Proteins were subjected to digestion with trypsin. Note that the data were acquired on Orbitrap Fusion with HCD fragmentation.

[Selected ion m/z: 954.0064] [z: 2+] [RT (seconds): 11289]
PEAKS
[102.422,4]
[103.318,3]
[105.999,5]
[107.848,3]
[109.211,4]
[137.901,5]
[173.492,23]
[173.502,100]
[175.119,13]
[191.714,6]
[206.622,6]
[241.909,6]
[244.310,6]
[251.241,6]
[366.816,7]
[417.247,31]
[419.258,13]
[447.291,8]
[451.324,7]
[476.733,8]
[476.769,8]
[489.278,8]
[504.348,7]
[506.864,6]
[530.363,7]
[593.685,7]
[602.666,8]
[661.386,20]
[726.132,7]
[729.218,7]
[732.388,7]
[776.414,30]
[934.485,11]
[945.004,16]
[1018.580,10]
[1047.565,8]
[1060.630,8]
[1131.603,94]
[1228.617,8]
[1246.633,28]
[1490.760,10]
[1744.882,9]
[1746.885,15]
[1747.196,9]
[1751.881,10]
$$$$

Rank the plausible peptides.
[+304.2071]-NLEN[+0.9840]GTLQLSDLER
Confidence: 99%

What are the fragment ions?
y1 175.119, y3 417.247, b1 419.258, a2 504.348, b3 661.386, y6 732.388, b4 776.414, b6 934.485, parent-H2O^2 945.004, b7 1047.565, y10 1131.603, y11-H2O 1228.617, y11 1246.633, b11 1490.760

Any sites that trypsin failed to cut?
Zero missed sites.

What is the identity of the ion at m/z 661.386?
m/z 661.386 = b3; the first 3 residues (NLE), charge 1+.